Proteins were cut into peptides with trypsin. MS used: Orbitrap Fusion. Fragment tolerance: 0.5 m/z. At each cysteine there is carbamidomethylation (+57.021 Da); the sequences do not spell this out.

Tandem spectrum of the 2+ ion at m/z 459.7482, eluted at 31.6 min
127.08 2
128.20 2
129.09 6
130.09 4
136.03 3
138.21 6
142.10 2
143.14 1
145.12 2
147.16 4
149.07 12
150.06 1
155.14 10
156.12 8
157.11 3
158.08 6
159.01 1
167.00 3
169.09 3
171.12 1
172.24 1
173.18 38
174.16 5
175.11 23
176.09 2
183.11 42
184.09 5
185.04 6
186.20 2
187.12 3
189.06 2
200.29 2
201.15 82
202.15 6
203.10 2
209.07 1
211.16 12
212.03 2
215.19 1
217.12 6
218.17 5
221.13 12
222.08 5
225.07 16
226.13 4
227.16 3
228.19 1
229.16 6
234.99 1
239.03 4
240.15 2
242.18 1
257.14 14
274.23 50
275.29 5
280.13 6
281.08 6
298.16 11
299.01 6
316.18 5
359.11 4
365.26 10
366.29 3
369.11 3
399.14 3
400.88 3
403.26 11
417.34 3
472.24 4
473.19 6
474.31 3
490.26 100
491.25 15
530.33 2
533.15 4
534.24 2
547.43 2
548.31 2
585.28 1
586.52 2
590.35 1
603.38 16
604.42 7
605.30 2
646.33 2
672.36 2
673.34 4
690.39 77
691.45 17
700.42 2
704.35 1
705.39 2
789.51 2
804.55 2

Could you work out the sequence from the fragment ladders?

The 2+ precursor ion, m/z 459.7482, has neutral mass 917.482 Da.

The y series is read from the C-terminus and starts from water plus a proton (19.018):
y1 175.11: +156.09 = R
y2 274.23: +99.12 = V
y3 403.26: +129.03 = E
y4 490.26: +87.00 = S
y5 603.38: +113.12 = L/I
y6 690.39: +87.01 = S
y7 789.51: +99.12 = V
What is left from the last y ion to MH+: 128.98 = E

b fragments, read from the N-terminus, starting with one proton (1.007):
b2 229.16: +228.15 = a gap that fits D + L/I, or E + V, or M + P, or N + N (order open)
b3 316.18: +87.02 = S

Matched to EVSISEVR, 917.482 Da calc. The mass differences alone cannot distinguish L from I.

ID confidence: 99%
Interpreted peaks: 158.08 [y1-NH3], 175.11 [y1], 201.15 [a2], 211.16 [b2-H2O], 229.16 [b2], 257.14 [y2-NH3], 274.23 [y2], 298.16 [b3-H2O], 316.18 [b3], 403.26 [y3], 472.24 [y4-H2O], 490.26 [y4], 491.25 [y4 isotope], 603.38 [y5], 604.42 [y5 isotope], 672.36 [y6-H2O], 673.34 [y6-NH3], 690.39 [y6], 691.45 [y6 isotope], 789.51 [y7]